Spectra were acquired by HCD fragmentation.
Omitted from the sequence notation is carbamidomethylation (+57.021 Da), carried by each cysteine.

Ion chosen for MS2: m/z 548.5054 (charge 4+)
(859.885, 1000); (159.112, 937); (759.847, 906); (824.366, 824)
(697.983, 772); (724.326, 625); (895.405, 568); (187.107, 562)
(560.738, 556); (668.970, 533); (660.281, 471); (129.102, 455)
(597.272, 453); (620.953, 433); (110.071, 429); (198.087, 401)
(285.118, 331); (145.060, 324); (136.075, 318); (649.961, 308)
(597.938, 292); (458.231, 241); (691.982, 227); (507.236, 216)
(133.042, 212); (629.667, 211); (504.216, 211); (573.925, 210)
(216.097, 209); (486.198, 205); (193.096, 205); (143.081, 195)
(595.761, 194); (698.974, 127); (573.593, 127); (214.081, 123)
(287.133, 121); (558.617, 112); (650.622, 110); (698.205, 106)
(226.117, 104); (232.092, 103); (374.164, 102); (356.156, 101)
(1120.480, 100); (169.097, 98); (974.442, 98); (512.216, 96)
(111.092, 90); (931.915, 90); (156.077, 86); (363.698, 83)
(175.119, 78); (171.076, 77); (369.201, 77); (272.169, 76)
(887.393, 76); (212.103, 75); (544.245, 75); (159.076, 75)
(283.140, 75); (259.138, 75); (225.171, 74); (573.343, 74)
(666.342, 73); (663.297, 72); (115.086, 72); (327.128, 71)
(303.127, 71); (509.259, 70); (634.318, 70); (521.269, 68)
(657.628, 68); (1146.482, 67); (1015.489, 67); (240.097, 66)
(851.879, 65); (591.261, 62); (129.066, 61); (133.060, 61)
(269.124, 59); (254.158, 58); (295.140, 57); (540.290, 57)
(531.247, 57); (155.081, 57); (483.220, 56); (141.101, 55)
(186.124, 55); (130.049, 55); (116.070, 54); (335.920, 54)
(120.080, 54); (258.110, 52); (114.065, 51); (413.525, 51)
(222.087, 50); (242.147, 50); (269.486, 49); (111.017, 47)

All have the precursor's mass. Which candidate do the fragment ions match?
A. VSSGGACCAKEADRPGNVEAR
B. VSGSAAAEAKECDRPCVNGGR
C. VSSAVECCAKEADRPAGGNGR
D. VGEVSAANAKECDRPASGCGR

B fits best.

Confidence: 99%
Fragment annotation: [(115.086, "AA-CO internal"), (133.042, "imm(C(cam))"), (143.081, "AA internal"), (145.060, "SG internal"), (159.076, "SA internal"), (159.112, "a(2)"), (169.097, "b(2)-H2O"), (175.119, "y(1)"), (187.107, "b(2)"), (198.087, "GSA-H2O internal"), (214.081, "SGS-H2O internal"), (216.097, "GSA internal"), (226.117, "b(3)-H2O"), (232.092, "SGS internal"), (287.133, "GSAA internal"), (303.127, "SGSA internal"), (458.231, "y(8)²⁺"), (483.220, "y(12)³⁺"), (507.236, "y(9)-NH3²⁺"), (544.245, "parent-NH3⁴⁺"), (573.593, "y(15)³⁺"), (573.925, "y(15)³⁺+i"), (595.761, "y(10)²⁺"), (597.272, "y(16)³⁺"), (620.953, "y(17)³⁺"), (649.961, "y(18)³⁺"), (660.281, "y(11)²⁺"), (668.970, "y(19)³⁺"), (697.983, "y(20)³⁺"), (724.326, "y(12)²⁺"), (759.847, "y(13)²⁺"), (824.366, "y(14)²⁺"), (859.885, "y(15)²⁺"), (895.405, "y(16)²⁺"), (974.442, "y(18)²⁺")]